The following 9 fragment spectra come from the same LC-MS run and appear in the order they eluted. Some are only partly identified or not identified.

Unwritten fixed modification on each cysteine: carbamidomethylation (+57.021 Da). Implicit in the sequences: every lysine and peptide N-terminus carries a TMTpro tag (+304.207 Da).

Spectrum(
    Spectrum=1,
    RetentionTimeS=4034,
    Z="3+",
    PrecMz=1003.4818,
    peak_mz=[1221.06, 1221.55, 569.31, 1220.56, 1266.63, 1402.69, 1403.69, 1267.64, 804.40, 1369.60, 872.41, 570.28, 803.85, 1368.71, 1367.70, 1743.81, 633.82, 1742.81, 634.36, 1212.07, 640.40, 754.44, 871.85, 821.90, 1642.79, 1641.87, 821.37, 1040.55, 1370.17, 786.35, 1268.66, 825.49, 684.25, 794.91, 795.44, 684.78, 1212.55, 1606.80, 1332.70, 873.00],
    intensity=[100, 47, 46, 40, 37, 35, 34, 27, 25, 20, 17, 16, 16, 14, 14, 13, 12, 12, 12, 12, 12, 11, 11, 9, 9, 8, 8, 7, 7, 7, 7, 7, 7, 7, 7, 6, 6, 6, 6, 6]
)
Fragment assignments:
m/z 569.31: y5
m/z 640.40: y6 +A
m/z 754.44: y7 +N
m/z 825.49: y8 +A
m/z 1040.55: y11 +GSA
m/z 1266.63: y13 +PE
m/z 633.82: y13(2+)
m/z 1367.70: y14 +T
m/z 684.25: y14(2+)
m/z 1606.80: y17 +PAA
m/z 803.85: y17(2+)
m/z 1402.69: b13
m/z 786.35: b15(2+) +PA
m/z 1641.87: b16 +A
m/z 821.37: b16(2+)
m/z 1742.81: b17 +T
m/z 872.41: b17(2+)
m/z 1221.06: b25(2+)
m/z 1369.60: b28(2+) +PEA
m/z 794.91: y17-H2O(2+)
m/z 570.28: y5+i
m/z 1267.64: y13+i
m/z 1403.69: b13+i
m/z 1642.79: b16+i
m/z 1743.81: b17+i
Proposed sequence: FAGFGGSGGSSDAPAATPEGSAANAPEAPR
Confidence: strong, 90%
Molecular formula: C122[13C]7H195N35[15N]2O46; Taxon: Streptomyces formicae

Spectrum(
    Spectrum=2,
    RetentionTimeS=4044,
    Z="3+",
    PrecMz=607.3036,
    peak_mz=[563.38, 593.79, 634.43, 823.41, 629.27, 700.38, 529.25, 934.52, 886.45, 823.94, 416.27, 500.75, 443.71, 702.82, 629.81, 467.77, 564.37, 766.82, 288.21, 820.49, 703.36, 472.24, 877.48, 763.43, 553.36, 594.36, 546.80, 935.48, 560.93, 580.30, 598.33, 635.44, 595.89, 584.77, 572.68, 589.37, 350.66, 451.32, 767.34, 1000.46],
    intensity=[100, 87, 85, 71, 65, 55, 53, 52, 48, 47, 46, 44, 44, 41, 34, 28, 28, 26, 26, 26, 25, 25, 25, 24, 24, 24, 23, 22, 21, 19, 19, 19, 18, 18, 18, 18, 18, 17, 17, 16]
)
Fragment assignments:
m/z 288.21: y2 +IR
m/z 416.27: y3 +Q
m/z 563.38: y4 +F
m/z 634.43: y5 +A
m/z 763.43: y6 +E
m/z 820.49: y7 +G
m/z 877.48: y8 +G
m/z 934.52: y9 +G
m/z 467.77: y9(2+)
m/z 560.93: y11(2+) +GE
m/z 553.36: b2 +TF
m/z 700.38: b3 +M(ox)
m/z 886.45: b5 +GE
m/z 1000.46: b7 +GG
m/z 500.75: b7(2+)
m/z 529.25: b8(2+) +G
m/z 593.79: b9(2+) +E
m/z 629.27: b10(2+) +A
m/z 702.82: b11(2+) +F
m/z 766.82: b12(2+) +Q
m/z 823.41: b13(2+) +I
m/z 584.77: b9-H2O(2+)
m/z 564.37: y4+i
m/z 635.44: y5+i
m/z 935.48: y9+i
Proposed sequence: TFM(ox)GEGGGEAFQIR
Confidence: moderate, 80%
Close rivals: TFM(ox)GEGGGEAFQLR (very weak, 15%)
The I/L forms fit the peaks equally well.

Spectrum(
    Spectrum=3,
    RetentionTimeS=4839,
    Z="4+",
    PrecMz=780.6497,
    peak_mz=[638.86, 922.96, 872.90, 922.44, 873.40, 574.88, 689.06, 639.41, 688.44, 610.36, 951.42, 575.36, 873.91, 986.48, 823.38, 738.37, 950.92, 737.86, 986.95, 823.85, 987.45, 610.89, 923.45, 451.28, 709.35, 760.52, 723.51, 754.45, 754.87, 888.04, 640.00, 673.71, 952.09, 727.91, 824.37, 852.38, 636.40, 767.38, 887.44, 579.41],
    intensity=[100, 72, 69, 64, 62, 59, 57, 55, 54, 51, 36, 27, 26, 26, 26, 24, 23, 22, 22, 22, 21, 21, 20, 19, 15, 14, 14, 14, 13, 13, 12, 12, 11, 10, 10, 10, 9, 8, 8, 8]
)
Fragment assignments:
m/z 451.28: y1 +K
m/z 579.41: y2 +Q
m/z 636.40: y3 +G
m/z 723.51: y4 +S
m/z 574.88: y9(2+)
m/z 610.36: y10(2+) +A
m/z 638.86: y11(2+) +G
m/z 688.44: y12(2+) +V
m/z 738.37: y13(2+) +V
m/z 852.38: y15(2+) +DL
m/z 887.44: y16(2+) +A
m/z 823.38: b13(2+)
m/z 872.90: b14(2+) +V
m/z 922.44: b15(2+) +V
m/z 951.42: b16(2+) +G
m/z 986.48: b17(2+) +A
Proposed sequence: ASDDFNGDGYADLVVGAPGGTISGQK
Confidence: strong, 90%
Molecular formula: C123[13C]14H213N31[15N]4O47; Taxon: Streptomyces formicae

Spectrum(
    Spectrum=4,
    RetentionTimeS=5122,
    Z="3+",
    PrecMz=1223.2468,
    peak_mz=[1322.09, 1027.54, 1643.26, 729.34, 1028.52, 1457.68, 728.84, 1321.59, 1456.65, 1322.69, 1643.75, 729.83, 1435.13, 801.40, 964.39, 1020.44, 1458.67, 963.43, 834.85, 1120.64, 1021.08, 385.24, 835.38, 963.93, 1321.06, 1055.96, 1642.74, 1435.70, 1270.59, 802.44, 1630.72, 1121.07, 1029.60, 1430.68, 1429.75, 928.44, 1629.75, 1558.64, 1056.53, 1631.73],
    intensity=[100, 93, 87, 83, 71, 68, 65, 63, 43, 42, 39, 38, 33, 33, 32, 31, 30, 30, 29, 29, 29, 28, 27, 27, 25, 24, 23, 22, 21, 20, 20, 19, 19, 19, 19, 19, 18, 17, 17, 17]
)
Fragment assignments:
m/z 385.24: y3 +PLR
m/z 801.40: y7
m/z 1027.54: y9 +PE
m/z 1429.75: y13
m/z 1558.64: y14 +E
m/z 1629.75: y15 +A
m/z 1456.65: b10
m/z 729.34: b10(2+)
m/z 834.85: b12(2+) +PD
m/z 928.44: b14(2+) +SV
m/z 963.43: b15(2+) +A
m/z 1020.44: b16(2+) +L
m/z 1055.96: b17(2+) +A
m/z 1321.59: b22(2+)
m/z 1642.74: b28(2+)
m/z 802.44: y7+i
m/z 1028.52: y9+i
m/z 1630.72: y15+i
Proposed sequence: RGAYGSWCVDPDSVALAECGGQPEPFGDPLR
Confidence: strong, 90%
Molecular formula: C153[13C]7H240N42[15N]2O51S2; Taxon: Streptomyces formicae

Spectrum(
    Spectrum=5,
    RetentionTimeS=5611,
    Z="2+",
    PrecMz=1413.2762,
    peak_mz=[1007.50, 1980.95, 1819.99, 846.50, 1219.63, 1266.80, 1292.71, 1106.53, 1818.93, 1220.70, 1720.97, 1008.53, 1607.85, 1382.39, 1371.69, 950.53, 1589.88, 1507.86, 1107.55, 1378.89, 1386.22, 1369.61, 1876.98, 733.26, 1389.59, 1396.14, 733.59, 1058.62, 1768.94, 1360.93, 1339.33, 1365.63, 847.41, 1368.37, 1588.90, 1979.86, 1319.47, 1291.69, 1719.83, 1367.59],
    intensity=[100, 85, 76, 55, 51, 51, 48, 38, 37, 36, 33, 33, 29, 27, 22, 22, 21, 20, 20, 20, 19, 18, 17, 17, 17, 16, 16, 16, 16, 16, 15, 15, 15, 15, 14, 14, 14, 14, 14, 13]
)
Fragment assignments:
m/z 950.53: y6
m/z 1007.50: y7 +G
m/z 1106.53: y8 +V
m/z 1219.63: y9 +I
m/z 1979.86: y16
m/z 733.59: b4
m/z 846.50: b5 +I
m/z 1058.62: b7 +PD
m/z 1507.86: b11
m/z 1719.83: b13 +VI
m/z 1818.93: b14 +V
m/z 1389.59: b10-NH3
m/z 1588.90: b12-H2O
m/z 1589.88: b12-NH3
m/z 847.41: b5+i
m/z 1008.53: y7+i
m/z 1107.55: y8+i
m/z 1220.70: y9+i
Proposed sequence: LSVEIPDNSFTVIVGPNACGK
Confidence: strong, 90%
Molecular formula: C113[13C]14H207N27[15N]4O38S; Taxon: Streptomyces formicae

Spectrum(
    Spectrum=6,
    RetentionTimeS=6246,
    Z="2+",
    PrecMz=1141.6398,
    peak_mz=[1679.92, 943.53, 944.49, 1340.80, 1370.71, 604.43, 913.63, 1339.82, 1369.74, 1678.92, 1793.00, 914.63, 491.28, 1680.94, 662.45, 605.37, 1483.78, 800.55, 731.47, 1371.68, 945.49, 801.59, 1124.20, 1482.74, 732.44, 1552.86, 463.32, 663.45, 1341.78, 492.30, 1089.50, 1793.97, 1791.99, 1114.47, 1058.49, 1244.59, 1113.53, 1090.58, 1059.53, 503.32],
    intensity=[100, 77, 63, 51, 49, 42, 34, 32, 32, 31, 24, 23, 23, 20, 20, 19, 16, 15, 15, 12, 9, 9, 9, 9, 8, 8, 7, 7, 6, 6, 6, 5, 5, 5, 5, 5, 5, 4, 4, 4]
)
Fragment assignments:
m/z 503.32: y5
m/z 731.47: y7 +VE
m/z 943.53: y9 +PD
m/z 1058.49: y10 +D
m/z 1369.74: y13 +PTL
m/z 1482.74: y14 +L
m/z 1678.92: y16 +PV
m/z 1791.99: y17 +L
m/z 491.28: b1 +W
m/z 604.43: b2 +L
m/z 800.55: b4 +PV
m/z 913.63: b5 +L
m/z 1339.82: b9
m/z 463.32: a1
m/z 492.30: b1+i
m/z 605.37: b2+i
m/z 732.44: y7+i
m/z 801.59: b4+i
m/z 914.63: b5+i
m/z 1059.53: y10+i
Proposed sequence: WLPVLPTLDPDVEGAVTR
Confidence: strong, 90%
Molecular formula: C99[13C]7H169N23[15N]2O30; Taxon: Streptomyces formicae

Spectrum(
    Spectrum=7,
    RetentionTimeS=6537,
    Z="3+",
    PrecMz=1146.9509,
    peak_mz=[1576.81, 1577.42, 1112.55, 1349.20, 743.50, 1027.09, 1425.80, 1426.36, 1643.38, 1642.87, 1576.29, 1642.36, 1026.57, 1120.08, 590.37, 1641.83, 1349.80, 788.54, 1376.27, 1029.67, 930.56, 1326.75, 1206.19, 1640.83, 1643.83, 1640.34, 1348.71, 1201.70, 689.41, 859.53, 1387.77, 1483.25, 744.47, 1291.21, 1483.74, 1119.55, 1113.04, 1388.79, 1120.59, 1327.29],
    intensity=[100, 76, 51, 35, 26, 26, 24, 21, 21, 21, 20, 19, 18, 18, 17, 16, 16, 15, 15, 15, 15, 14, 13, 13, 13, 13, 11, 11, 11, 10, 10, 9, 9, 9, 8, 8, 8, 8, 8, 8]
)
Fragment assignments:
m/z 743.50: y7
m/z 1026.57: y19(2+)
m/z 1120.08: y21(2+) +AD
m/z 590.37: b3 +GLD
m/z 689.41: b4 +V
m/z 788.54: b5 +V
m/z 859.53: b6 +A
m/z 930.56: b7 +A
m/z 1029.67: b8 +V
m/z 1201.70: b10 +GD
m/z 1387.77: b12 +AD
m/z 1349.20: b24(2+)
m/z 1483.74: b27(2+) +AVV
m/z 1576.81: b29(2+) +AD
m/z 744.47: y7+i
m/z 1388.79: b12+i
Proposed sequence: GLDVVAAVGDADALVTAVEEQRPDAVVADIR
Confidence: strong, 90%
Molecular formula: C142[13C]7H249N39[15N]2O51; Taxon: Streptomyces formicae

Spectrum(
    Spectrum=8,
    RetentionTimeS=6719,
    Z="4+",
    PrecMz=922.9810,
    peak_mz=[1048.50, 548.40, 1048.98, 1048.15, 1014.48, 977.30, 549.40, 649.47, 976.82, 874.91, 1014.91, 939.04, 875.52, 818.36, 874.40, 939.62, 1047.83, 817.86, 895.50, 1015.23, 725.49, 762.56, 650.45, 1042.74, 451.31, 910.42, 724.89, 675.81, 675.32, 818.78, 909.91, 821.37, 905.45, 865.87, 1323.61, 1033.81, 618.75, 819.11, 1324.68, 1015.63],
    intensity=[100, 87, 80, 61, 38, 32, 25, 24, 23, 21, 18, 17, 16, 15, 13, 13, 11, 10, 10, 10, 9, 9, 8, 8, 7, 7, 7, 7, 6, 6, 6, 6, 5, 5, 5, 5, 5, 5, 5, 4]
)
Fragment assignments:
m/z 451.31: y1 +K
m/z 548.40: y2 +P
m/z 649.47: y3 +T
m/z 762.56: y4 +L
m/z 875.52: y5 +L
m/z 675.32: b10(2+)
m/z 724.89: b11(2+) +V
m/z 817.86: b13(2+) +DA
m/z 874.91: b14(2+) +I
m/z 909.91: b15(2+) +A
m/z 818.36: b5-H2O
m/z 650.45: y3+i
Proposed sequence: EDDGDLTDALVDAIAYM(ox)EEGGSILLLTPK
Confidence: weak, 60%

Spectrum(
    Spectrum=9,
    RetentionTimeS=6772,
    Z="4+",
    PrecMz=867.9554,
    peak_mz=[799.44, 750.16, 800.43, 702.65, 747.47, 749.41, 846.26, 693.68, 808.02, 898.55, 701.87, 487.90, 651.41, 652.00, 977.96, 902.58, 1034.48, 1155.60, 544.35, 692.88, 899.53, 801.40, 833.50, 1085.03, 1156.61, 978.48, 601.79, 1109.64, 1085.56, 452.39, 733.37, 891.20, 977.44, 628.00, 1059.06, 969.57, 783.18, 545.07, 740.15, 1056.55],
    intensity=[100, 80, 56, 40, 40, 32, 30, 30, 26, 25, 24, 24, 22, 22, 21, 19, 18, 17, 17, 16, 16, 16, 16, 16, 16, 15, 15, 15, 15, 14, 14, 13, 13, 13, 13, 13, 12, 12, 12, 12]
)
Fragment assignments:
m/z 702.65: y8
m/z 799.44: y9 +P
m/z 898.55: y10 +V
m/z 969.57: y11 +A
m/z 977.96: y21(2+)
m/z 1034.48: y22(2+) +L
m/z 733.37: b4
m/z 1085.03: y23(2+) or b19-H2O(2+)
m/z 800.43: y9+i
m/z 899.53: y10+i
Proposed sequence: LDEALGALDVTLDDADLAAIEAAVPADAAAGAR
Confidence: strong, 90%
Molecular formula: C143[13C]7H247N37[15N]2O54; Taxon: Streptomyces formicae

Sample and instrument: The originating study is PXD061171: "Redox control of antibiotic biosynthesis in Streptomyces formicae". Source species: Streptomyces formicae. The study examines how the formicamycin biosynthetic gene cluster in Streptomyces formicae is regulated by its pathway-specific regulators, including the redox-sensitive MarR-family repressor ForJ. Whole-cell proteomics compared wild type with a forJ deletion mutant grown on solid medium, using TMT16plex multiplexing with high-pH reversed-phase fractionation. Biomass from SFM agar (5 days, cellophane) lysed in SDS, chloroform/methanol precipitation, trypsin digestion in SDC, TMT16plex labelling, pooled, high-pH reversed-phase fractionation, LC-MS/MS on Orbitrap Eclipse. Experimental condition: material: whole-cell biomass; medium: SFM agar; time: 5 days growth. Peptides were produced with trypsin as the protease. Spectra from Orbitrap Eclipse, fragmentation method CID. Fragments were measured at unit resolution, so match them within 0.5 m/z.